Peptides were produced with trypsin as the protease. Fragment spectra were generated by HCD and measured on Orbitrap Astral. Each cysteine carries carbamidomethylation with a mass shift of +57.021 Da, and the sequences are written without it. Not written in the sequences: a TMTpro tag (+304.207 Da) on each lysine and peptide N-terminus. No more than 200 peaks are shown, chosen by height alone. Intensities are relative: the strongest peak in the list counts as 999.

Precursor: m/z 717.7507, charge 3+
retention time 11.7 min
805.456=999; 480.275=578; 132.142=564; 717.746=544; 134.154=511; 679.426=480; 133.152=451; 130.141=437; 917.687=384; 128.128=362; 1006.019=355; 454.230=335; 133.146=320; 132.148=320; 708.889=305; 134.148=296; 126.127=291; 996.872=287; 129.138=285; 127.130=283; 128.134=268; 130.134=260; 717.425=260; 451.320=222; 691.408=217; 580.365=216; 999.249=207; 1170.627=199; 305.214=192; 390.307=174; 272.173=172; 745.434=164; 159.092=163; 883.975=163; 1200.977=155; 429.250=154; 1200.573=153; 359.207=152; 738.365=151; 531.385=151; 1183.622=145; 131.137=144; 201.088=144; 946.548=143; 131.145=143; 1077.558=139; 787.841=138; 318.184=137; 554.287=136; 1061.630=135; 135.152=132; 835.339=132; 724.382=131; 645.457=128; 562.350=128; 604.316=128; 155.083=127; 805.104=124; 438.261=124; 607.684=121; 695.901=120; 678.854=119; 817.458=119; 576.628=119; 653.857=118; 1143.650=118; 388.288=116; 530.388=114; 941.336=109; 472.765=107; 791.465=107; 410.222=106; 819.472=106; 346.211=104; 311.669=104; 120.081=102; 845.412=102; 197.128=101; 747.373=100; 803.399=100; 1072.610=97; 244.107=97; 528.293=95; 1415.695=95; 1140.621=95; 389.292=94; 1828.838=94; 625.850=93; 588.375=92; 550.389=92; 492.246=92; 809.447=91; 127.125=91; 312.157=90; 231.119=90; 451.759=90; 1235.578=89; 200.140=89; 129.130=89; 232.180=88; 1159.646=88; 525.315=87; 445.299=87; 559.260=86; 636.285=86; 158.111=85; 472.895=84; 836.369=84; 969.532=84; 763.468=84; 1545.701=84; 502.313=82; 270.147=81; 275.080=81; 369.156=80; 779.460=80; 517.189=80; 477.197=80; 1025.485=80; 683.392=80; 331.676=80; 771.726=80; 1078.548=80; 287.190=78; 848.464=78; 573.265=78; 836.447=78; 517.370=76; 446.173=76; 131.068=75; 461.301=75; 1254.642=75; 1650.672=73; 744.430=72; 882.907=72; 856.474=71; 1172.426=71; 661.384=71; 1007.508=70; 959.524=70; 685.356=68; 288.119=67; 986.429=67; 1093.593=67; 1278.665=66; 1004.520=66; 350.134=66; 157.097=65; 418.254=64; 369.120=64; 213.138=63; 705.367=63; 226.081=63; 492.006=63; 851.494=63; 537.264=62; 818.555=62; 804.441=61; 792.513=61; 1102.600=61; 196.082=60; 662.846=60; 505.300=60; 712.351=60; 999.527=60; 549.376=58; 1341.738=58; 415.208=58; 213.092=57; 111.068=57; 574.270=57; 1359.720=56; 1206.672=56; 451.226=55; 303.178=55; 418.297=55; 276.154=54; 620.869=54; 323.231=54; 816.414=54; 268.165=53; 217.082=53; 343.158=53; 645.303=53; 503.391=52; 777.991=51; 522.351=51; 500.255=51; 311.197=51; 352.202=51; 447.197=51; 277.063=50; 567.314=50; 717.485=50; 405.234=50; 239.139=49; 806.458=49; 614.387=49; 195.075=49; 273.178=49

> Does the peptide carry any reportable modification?
None.

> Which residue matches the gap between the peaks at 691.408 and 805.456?
The residue mass of asparagine (N) is 114.043, which matches the gap of 114.048.

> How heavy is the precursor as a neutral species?
2150.230 Da [(m/z − 1.00728) × 3].

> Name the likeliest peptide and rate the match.
LLCNPGLADTIVEK - 99%

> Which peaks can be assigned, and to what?
* 451.32 = y1
* 580.37 = y2
* 679.43 = y3
* 792.51 = y4
* 418.30 = b1
* 531.39 = b2
* 691.41 = b3
* 805.46 = b4
* 959.52 = b6
* 1072.61 = b7
* 1143.65 = b8
* 1359.72 = b10
* 562.35 = y2-18
* 1061.63 = y7-18
* 1341.74 = b10-18
* 390.31 = a1
* 503.39 = a2
* 717.75 = precursor^3
* 268.17 = int(PGL)
* 288.12 = int(ADT)
* 454.23 = int(PGLAD)
* 305.21 = intact tag
* 126.13 = tag reporter
* 127.13 = tag reporter
* 127.13 = tag reporter
* 128.13 = tag reporter
* 128.13 = tag reporter
* 129.13 = tag reporter
* 129.14 = tag reporter
* 130.13 = tag reporter
* 130.14 = tag reporter
* 131.14 = tag reporter
* 131.15 = tag reporter
* 132.14 = tag reporter
* 132.15 = tag reporter
* 133.15 = tag reporter
* 133.15 = tag reporter
* 134.15 = tag reporter
* 134.15 = tag reporter
* 135.15 = tag reporter
* 806.46 = b4 M+1

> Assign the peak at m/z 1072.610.
That's b7 at m/z 1072.610, in other words the first 7 residues (LLCNPGL), charge 1+.

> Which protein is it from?
Glycogen phosphorylase, brain form (PYGB, P11216), residues 494 to 507.

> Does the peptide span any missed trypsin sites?
No.

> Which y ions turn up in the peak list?
y1, y2, y3 and y4.